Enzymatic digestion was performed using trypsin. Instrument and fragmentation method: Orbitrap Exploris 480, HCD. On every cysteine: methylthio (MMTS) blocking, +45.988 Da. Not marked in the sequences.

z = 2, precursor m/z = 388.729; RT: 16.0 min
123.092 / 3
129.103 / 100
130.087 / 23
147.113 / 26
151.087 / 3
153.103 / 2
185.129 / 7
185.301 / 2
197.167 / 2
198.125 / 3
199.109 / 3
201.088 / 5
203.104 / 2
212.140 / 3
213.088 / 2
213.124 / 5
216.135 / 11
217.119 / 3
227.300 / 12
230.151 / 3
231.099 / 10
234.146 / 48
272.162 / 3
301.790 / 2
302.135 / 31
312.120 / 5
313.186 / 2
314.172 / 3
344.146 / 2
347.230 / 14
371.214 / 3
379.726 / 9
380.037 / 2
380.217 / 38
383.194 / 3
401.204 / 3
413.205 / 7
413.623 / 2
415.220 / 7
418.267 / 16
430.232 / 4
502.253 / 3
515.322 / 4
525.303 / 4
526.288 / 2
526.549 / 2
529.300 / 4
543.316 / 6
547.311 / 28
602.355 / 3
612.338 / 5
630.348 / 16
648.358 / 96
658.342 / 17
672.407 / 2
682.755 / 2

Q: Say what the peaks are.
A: y1-H2O = 129.103 | y6 = 648.358 | y2 = 234.146 | precursor-NH3++ = 380.217 | internal-TEA = 302.135 | y5 = 547.311 | y1 = 147.113 | y1-NH3 = 130.087 | y4 = 418.267 | b6 = 630.348 | y3 = 347.230 | y2-H2O = 216.135 | internal-TE = 231.099 | precursor-H2O++ = 379.726 | b4-NH3 = 413.205 | internal-AL = 185.129 | internal-TEAL = 415.220 | b5 = 543.316 | b2-NH3 = 213.124 | internal-EA = 201.088 | b6-H2O = 612.338 | a5 = 515.322 | b4 = 430.232 | y5-H2O = 529.300 | b5-H2O = 525.303 | y2-NH3 = 217.119 | b2 = 230.151 | b5++ = 272.162 | internal-EAL = 314.172 | b2-H2O = 212.140 | internal-EALS = 401.204 | a6 = 602.355 | b5-NH3 = 526.288 | internal-TE-CO = 203.104 | internal-TE-H2O = 213.088

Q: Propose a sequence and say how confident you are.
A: KTEALSK, probability 99%

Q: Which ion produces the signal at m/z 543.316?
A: The m/z 543.316 peak is b5, meaning the first 5 residues (KTEAL), charge 1+.